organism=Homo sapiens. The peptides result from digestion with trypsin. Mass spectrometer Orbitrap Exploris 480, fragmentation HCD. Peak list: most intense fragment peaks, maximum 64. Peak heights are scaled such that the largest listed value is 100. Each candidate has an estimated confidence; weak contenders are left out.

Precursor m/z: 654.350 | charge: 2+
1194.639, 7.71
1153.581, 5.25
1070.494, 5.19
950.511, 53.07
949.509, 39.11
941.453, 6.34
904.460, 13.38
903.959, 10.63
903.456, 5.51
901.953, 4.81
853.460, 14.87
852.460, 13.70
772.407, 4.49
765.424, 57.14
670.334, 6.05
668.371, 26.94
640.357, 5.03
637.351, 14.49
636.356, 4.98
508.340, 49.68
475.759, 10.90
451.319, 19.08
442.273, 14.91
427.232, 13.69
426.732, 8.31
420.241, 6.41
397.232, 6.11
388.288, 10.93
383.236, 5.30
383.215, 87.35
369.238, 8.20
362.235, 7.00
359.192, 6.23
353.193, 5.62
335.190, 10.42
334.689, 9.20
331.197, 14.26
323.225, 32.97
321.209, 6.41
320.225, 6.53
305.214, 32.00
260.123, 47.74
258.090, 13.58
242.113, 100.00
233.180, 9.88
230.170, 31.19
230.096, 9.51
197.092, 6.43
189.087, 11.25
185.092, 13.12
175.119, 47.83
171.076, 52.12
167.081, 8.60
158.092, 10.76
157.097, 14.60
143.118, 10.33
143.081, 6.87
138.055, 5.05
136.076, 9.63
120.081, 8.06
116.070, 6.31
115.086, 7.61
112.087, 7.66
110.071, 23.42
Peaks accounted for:
ion	m/z
b2-H2O	171.076
b2	189.087
b3-H2O	242.113
b3	260.123
tag ion	305.214
a4	331.197
b4	359.192
y5++	426.732
y1	451.319
y2	508.340
y3	668.371
y4	765.424
y5	852.460
y5 isotope	853.460
y6	949.509
Rank 1: TSAVPSPC(+57.02)GK(+304.21), 99%
Modifications: carbamidomethylation on C8 and a TMTpro tag on K10
Formula: C49[13C]7H95N13[15N]2O18S
Explained intensity: 44%
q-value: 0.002
Protein's organism: Homo sapiens
Measured neutral mass: 1306.685 Da
Order not fixed by the main ion series: T1-S2